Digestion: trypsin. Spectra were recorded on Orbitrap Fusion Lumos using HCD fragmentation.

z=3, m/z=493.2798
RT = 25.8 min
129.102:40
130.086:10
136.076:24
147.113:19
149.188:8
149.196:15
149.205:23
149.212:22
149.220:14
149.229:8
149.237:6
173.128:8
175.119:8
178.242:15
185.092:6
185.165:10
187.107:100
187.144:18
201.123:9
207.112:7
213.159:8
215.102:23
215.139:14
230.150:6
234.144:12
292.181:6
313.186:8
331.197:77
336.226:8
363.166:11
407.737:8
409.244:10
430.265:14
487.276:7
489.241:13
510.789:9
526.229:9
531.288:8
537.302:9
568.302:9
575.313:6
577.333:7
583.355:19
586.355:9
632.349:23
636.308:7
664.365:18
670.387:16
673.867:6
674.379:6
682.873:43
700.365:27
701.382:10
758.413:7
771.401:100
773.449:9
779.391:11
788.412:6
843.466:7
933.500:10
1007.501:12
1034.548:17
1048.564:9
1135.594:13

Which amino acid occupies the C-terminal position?
Lysine, K.

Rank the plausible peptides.
1) ITKKDIDSFVPSK - 99%

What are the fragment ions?
147.113 -> y1 | 234.144 -> y2 | 331.197 -> y3 | 430.265 -> y4 | 577.333 -> y5 | 664.365 -> y6 | 779.391 -> y7 | 1007.501 -> y9 | 1135.594 -> y10 | 568.302 -> y10^2 | 632.349 -> y11^2 | 682.873 -> y12^2 | 215.139 -> b2 | 586.355 -> b5 | 407.737 -> b7^2 | 1048.564 -> b9 | 129.102 -> y1-H2O | 130.086 -> y1-NH3 | 313.186 -> y3-H2O | 673.867 -> y12-H2O^2 | 187.144 -> a2 | 487.276 -> parent-H2O^3

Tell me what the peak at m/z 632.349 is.
At m/z 632.349: y11^2, corresponding to the last 11 residues (KKDIDSFVPSK), charge 2+.

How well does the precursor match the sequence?
We calculate m/z 493.2802, so the error is -0.8 ppm.

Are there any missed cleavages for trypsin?
The count is 2, after K3 and K4.